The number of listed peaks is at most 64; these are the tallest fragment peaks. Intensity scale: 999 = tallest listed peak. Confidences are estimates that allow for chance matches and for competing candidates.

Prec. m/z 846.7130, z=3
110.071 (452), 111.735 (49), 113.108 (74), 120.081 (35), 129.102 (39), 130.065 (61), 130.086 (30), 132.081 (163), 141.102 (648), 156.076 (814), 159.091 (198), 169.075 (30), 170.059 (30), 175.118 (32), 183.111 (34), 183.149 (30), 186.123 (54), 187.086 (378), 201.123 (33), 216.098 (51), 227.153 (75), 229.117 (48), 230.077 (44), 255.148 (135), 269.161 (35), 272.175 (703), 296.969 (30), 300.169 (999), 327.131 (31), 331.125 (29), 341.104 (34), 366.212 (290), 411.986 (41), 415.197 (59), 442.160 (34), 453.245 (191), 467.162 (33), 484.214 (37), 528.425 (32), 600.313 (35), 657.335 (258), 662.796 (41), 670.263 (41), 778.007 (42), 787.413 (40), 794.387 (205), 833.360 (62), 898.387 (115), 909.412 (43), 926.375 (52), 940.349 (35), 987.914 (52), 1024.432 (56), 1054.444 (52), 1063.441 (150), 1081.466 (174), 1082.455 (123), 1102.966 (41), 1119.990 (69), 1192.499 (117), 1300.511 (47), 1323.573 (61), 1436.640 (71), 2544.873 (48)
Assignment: LWLDNTENDLNQGDDHGFSPLH isolated at M+1 (0.65); or LWLDN[Deamidated]TENDLNQGDDHGFSPLH (0.20)
Protein match: Scaffold protein ILK (ILK, Q13418)
Observed mass: 2537.117 Da (M+1 peak)
Labelled peaks under the best match: 110.071 = imm(H) | 120.081 = imm(F) | 156.076 = y1 | 159.091 = imm(W) | 201.123 = internal LD-CO | 216.098 = internal NT | 229.117 = internal LD | 230.077 = internal DN | 269.161 = y2 | 272.175 = a2 | 300.169 = b2 | 331.125 = internal DNT | 366.212 = y3 | 415.197 = internal WLD | 453.245 = y4 | 600.313 = y5 | 657.335 = y6 | 794.387 = y7 | 833.360 = y15^2 | 909.412 = y8 | 1024.432 = y9 | 1054.444 = y19-NH3^2 | 1063.441 = y10-H2O | 1081.466 = y10 | 1192.499 = y11-NH3 | 1323.573 = y12 | 1436.640 = y13

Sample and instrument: The sample derives from Homo sapiens. Fragmentation technique: HCD.